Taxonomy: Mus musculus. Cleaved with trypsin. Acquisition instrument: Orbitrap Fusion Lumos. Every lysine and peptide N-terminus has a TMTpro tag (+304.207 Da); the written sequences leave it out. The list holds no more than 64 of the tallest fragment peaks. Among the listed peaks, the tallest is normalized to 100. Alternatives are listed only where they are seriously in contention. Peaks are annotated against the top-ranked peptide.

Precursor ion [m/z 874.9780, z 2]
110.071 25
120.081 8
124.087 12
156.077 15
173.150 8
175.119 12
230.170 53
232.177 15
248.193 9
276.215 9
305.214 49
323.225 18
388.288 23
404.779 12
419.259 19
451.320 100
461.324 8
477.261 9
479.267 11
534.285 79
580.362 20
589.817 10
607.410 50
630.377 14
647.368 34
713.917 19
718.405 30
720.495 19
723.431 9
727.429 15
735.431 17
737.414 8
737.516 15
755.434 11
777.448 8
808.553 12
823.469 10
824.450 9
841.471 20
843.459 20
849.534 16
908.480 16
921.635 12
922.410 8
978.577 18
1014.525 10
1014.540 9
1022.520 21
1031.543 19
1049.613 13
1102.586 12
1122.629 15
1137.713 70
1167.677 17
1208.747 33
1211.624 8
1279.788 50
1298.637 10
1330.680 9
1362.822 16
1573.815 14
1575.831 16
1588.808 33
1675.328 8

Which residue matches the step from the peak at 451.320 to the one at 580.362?
gap=129.042; residue=glutamate (E); residue mass=129.043

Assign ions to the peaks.
y1 451.320, y2 580.362, y3 727.429, y4 841.471, y5 1031.543, y6 1102.586, b1 419.259, b2 534.285, b3 647.368, b4 718.405, b5 908.480, b6 1022.520, b8 1298.637, y4-H2O 823.469, y4-NH3 824.450, y5-NH3 1014.525, immonium F 120.081, intact tag 305.214

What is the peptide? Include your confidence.
NDIAW[Trp->Kynurenin]NFEK
Estimated confidence: fairly confident

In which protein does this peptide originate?
Glutathione peroxidase 1 (Gpx1, P11352), residues 156 to 164.

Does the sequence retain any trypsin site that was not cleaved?
None were missed.